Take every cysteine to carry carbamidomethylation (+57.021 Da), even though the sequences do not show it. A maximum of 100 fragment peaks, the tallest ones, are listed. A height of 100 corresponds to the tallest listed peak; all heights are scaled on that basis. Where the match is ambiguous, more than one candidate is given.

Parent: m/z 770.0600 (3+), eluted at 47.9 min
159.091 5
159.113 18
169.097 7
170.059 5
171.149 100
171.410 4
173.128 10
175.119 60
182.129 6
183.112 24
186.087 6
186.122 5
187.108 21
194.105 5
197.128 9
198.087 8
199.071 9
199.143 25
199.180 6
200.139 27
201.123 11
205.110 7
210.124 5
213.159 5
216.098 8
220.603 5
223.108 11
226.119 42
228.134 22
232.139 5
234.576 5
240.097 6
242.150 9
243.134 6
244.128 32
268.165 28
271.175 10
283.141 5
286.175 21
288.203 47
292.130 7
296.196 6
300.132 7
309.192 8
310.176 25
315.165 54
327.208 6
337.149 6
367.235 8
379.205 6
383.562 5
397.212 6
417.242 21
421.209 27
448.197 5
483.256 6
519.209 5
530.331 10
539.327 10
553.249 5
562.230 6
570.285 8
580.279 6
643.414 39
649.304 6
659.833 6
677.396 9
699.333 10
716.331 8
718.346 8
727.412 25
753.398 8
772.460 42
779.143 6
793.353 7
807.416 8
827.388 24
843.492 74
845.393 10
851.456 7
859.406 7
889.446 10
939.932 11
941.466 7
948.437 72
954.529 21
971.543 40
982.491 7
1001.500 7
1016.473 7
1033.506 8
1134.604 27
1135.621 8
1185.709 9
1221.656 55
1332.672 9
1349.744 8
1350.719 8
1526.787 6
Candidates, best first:
* QVVSSSEQLQ[Deamidated]SYQAEIIELR (confidence 95%)
* QVVSSSEQLQSYQAEIIELR picked at isotope +1 (confidence 5%)
Mods: deamidation on Q10 | Precursor error: -0.5 ppm | Explained intensity: 57% | Residues the ladder does not order: Q1-V2, S4-Q8, L9-Q10
Fragment assignments under the best match: 159.113 -> int VS-CO, 169.097 -> int VS-H2O, 171.149 -> int VV-CO, 175.119 -> y1, 187.108 -> int VS, 199.143 -> int VV, 200.139 -> a2, 210.124 -> b2-H2O, 228.134 -> b2, 242.150 -> int QL, 243.134 -> int LQ[Deamidated], 268.165 -> int VVS-H2O, 271.175 -> y2-NH3, 286.175 -> int VVS, 288.203 -> y2, 292.130 -> int YQ, 309.192 -> b3-H2O, 310.176 -> b3-NH3, 327.208 -> b3, 397.212 -> b4-NH3, 417.242 -> y3, 483.256 -> b5-H2O, 530.331 -> y4, 570.285 -> b6-H2O, 643.414 -> y5, 699.333 -> b7-H2O, 772.460 -> y6, 827.388 -> b8-H2O, 843.492 -> y7, 845.393 -> b8, 941.466 -> b9-NH3, 954.529 -> y8-NH3, 971.543 -> y8, 982.491 -> y17-H2O++, 1134.604 -> y9, 1221.656 -> y10, 1332.672 -> y11-H2O

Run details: Sample organism: Homo sapiens. Sample conditions: material: lung tissue; clinical group: lung squamous cell carcinoma tumor; method: label-free LC-MS/MS, Q Exactive, basic reversed-phase fractionation; fraction: bRPLC fraction 03. The peptides come from proteins digested with trypsin. The method of fragmentation was HCD.